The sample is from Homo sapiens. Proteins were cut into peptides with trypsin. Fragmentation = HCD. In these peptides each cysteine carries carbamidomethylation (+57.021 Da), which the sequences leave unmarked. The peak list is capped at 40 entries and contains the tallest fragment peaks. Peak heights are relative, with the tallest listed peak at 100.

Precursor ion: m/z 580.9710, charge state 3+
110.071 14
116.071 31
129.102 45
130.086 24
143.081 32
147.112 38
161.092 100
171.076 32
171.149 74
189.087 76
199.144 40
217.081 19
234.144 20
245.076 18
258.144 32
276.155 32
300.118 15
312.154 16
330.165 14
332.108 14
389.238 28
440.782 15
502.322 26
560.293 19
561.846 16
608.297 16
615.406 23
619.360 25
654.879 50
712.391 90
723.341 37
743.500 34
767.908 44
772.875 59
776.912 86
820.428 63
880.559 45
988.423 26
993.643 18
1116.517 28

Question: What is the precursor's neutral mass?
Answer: 1739.891 Da, from (m/z − 1.00728) × 3.

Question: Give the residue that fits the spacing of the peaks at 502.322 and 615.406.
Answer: The residue matching the gap of 113.084 is leucine or isoleucine (L/I), residue mass 113.084.

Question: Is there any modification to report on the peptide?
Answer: Negative.

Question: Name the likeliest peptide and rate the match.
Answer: TSEDADELHKILLEK (confidence 0.99)

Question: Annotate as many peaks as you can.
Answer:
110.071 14 immonium H
116.071 31 n/a
129.102 45 y1-H2O+
130.086 24 y1-NH3+
143.081 32 n/a
147.112 38 y1+
161.092 100 a2+
171.076 32 b2-H2O+
171.149 74 n/a
189.087 76 b2+
199.144 40 n/a
217.081 19 internal SE
234.144 20 n/a
245.076 18 internal ED
258.144 32 y2-H2O+
276.155 32 y2+
300.118 15 b3-H2O+
312.154 16 n/a
330.165 14 n/a
332.108 14 internal SED
389.238 28 y3+
440.782 15 y7++
502.322 26 y4+
560.293 19 n/a
561.846 16 y9++
608.297 16 n/a
615.406 23 y5+
619.360 25 y10++
654.879 50 y11++
712.391 90 y12++
723.341 37 n/a
743.500 34 y6+
767.908 44 y13-H2O++
772.875 59 n/a
776.912 86 y13++
820.428 63 y14++
880.559 45 y7+
988.423 26 n/a
993.643 18 y8+
1116.517 28 n/a

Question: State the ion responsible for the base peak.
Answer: For m/z 161.092, the assignment is a2+: the first 2 residues (TS), charge 1+, minus CO.

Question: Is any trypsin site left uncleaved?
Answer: 1 in total, after K10.

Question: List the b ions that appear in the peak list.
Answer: b2.

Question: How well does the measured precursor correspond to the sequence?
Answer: theoretical_mz=580.9720; error=-1.7 ppm.